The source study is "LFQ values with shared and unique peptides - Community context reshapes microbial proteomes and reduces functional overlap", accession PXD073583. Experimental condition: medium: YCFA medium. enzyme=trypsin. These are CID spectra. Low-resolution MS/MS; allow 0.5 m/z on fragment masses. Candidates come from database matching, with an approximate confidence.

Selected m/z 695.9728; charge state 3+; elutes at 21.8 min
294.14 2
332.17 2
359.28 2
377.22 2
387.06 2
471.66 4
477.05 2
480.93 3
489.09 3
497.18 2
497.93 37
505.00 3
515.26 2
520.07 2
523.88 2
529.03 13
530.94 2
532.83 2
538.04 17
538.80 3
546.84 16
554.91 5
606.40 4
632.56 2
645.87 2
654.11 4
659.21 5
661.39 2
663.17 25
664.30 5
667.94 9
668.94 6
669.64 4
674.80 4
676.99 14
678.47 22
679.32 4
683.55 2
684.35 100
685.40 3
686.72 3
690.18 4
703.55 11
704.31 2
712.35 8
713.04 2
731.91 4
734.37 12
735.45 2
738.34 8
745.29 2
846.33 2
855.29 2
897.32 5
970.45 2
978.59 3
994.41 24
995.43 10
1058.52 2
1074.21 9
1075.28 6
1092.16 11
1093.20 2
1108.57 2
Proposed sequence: EGDKDM(ox)ANTNPYAGTQTEK (0.99)
Modifications: oxidation on M6; Molecular formula: C84H132N24O36S; Matched intensity: 49%; Backbone bonds with an ion: 6 of 18; Neutral mass: 2084.897 Da
Peak annotations:
497.93 → y9++
538.04 → b10-H2O++ or b10-NH3++
546.84 → b10++
554.91 → y10++
606.40 → y5
663.17 → y6
664.30 → y6 M+1
667.94 → b12-H2O++
676.99 → b12++
703.55 → b13-H2O++ or b13-NH3++
712.35 → b13++
734.37 → y7
735.45 → y7 M+1
745.29 → b7-H2O
897.32 → y8
994.41 → y9
995.43 → y9 M+1
1074.21 → b10-H2O
1075.28 → b10-H2O M+1
1092.16 → b10
1093.20 → b10 M+1